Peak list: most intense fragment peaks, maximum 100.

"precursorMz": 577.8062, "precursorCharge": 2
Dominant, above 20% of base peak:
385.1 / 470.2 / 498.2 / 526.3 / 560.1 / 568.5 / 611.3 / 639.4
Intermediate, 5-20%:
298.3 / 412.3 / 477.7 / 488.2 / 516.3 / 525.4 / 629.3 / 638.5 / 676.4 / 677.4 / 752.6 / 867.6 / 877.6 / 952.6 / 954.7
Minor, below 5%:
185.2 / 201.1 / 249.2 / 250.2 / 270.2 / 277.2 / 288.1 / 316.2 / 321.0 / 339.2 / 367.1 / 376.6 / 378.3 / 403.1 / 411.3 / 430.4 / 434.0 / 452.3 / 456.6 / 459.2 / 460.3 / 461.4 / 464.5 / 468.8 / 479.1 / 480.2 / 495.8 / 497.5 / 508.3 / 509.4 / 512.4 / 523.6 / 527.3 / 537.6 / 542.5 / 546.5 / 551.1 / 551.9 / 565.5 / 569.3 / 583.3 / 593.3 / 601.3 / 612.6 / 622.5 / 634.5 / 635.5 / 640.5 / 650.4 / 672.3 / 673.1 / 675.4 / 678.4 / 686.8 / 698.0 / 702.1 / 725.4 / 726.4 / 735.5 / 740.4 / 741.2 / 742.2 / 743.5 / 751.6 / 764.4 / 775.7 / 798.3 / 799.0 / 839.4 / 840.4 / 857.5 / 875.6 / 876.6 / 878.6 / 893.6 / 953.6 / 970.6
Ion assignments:
| m/z | ion |
|---|---|
| 639.4 | y(5) |
| 526.3 | y(4) |
| 498.2 | b(5)-H2O |
| 568.5 | p-H2O^2 |
| 385.1 | b(4)-H2O |
| 611.3 | b(6)-H2O |
| 752.6 | y(6) |
| 516.3 | b(5) |
| 954.7 | y(8) |
| 412.3 | y(3) |
| 629.3 | b(6) |
| 867.6 | y(7) |
| 952.6 | b(9)-H2O |
| 298.3 | y(2) |
| 839.4 | b(8)-H2O |
| 622.5 | y(5)-NH3 |
| 527.3 | y(4) iso1 |
| 185.2 | y(1) |
| 509.4 | y(4)-NH3 |
| 743.5 | b(7) |
| 270.2 | b(3)-H2O |
| 640.5 | y(5) iso1 |
Proposed peptide: EASDIINNLR[Label:13C(6)15N(4)]
Est. probability: 99%
Error: +1.0 ppm
Explained intensity: 63%
Bonds covered: 8 of 9
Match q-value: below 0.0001
Precursor neutral mass: 1153.598 Da
Residues whose order the peaks leave open: E1-A2

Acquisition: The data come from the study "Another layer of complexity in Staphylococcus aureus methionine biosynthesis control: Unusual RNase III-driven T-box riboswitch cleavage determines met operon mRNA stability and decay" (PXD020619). The sample is from Staphylococcus aureus subsp. aureus str. Newman. Proteins were cut into peptides with trypsin. Tandem mass spectra were obtained by CID. Fragments were measured at unit resolution, so match them within 0.5 m/z.